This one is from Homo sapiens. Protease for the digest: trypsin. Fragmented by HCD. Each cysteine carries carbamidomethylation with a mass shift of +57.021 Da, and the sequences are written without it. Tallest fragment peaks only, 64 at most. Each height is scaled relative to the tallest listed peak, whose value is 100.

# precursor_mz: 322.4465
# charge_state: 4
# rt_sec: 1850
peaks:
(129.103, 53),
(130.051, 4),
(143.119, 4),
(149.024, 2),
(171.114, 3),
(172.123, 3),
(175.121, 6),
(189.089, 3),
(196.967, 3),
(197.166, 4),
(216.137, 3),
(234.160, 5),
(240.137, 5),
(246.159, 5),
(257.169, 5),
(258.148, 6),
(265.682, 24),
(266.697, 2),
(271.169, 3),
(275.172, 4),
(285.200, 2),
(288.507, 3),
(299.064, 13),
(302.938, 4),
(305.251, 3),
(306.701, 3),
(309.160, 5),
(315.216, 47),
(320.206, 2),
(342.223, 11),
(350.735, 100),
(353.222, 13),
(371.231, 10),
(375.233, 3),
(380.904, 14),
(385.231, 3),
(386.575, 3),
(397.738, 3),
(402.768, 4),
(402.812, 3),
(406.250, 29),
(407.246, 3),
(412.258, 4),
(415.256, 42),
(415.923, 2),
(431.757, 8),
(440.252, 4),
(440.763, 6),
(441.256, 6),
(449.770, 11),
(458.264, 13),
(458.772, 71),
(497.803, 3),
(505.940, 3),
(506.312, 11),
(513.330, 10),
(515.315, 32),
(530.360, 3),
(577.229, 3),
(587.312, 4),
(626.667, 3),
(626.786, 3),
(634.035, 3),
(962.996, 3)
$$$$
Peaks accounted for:
mz,ion
175.121,y1
246.159,y2
530.360,y4
265.682,y4 2+
315.216,y5 2+
350.735,y6 2+
234.160,y6 3+
415.256,y7 2+
458.772,y8 2+
515.315,y9 2+
386.575,y10 3+
130.051,b1
258.148,b2
371.231,b3
458.264,b4
587.312,b5
385.231,y3-NH3
513.330,y4-NH3
257.169,y4-NH3 2+
306.701,y5-NH3 2+
342.223,y6-NH3 2+
406.250,y7-H2O 2+
449.770,y8-H2O 2+
506.312,y9-H2O 2+
240.137,b2-H2O
353.222,b3-H2O
440.252,b4-H2O
143.119,int(AV-CO)
171.114,int(AV)
Candidate: [Acetyl]-SKISEAVKRAR 99%
Elemental formula: C54H99N19O17 | Theoretical neutral mass: 1285.7466 Da | Mass error: +8.0 ppm | Species: Homo sapiens | Measured neutral mass: 1285.757 Da